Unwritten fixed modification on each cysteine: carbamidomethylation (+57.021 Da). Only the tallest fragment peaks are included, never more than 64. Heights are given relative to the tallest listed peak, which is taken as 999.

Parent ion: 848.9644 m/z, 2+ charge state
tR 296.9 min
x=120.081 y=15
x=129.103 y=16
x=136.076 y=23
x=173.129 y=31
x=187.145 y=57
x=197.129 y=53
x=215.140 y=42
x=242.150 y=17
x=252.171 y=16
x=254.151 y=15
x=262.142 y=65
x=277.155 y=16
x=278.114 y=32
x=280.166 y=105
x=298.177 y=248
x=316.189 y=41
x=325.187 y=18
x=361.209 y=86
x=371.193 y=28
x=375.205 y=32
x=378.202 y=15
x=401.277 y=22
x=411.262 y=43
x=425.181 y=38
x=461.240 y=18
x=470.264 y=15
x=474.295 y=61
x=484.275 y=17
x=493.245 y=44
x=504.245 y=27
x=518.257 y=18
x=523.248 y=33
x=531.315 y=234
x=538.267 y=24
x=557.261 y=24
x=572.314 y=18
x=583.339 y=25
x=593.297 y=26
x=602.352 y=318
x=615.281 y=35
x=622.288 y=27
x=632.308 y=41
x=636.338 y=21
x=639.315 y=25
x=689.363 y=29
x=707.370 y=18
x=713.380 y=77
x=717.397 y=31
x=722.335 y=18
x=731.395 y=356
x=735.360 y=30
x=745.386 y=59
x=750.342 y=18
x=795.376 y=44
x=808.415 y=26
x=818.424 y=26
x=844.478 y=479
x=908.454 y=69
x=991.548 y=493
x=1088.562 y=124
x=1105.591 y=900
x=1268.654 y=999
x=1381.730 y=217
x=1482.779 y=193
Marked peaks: y2 = 262.14 | y3 = 361.21 | y4 = 474.30 | y5 = 531.32 | y6 = 602.35 | y7 = 731.40 | y8 = 844.48 | y9 = 991.55 | y10 = 1105.59 | y11 = 1268.65 | y12 = 1381.73 | y13 = 1482.78 | b2 = 215.14 | b3 = 316.19 | y1-H2O = 129.10 | y7-H2O = 713.38 | y10-NH3 = 1088.56 | b2-H2O = 197.13 | b3-H2O = 298.18 | b4-H2O = 411.26 | a2 = 187.15 | internal-AGL = 242.15 | internal-LY = 277.16 | internal-YN = 278.11 | internal-LEAG = 371.19 | internal-NFL = 375.21 | internal-TLY = 378.20 | internal-YNF = 425.18 | internal-FLEA = 461.24 | internal-NFLE = 504.25 | internal-LYNF = 538.27 | immonium F = 120.08 | immonium Y = 136.08
First choice: LTTLYNFLEAGLVDK (confidence 99%)
Mods: none; Molecular formula: C79H125N17O24; Theoretical neutral mass: 1695.9083 Da; Share of listed intensity explained: 85%; Bonds covered: 12 of 14; Protein match: S1/P1nuclease (BN1205_091210, B6KFB6); Residues: 198-212

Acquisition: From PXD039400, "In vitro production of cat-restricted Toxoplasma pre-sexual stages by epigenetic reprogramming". The study's record names Homo sapiens and Toxoplasma gondii RH. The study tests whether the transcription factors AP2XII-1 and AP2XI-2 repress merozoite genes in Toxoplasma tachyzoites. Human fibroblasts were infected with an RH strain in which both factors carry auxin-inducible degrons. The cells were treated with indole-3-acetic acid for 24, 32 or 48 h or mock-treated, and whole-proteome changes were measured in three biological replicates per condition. Sample conditions: strain: RH AP2XII-1 mAID / AP2XI-2 mAID; material: infected human foreskin fibroblast cells; genotype: AP2XII-1 and AP2XI-2 conditional double knockdown (auxin-inducible degron); treatment: indole-3-acetic acid (AP2 depletion); time: 48 h; medium: DMEM with 10% fetal bovine serum. Enzyme: trypsin. Instrument | Q Exactive HF.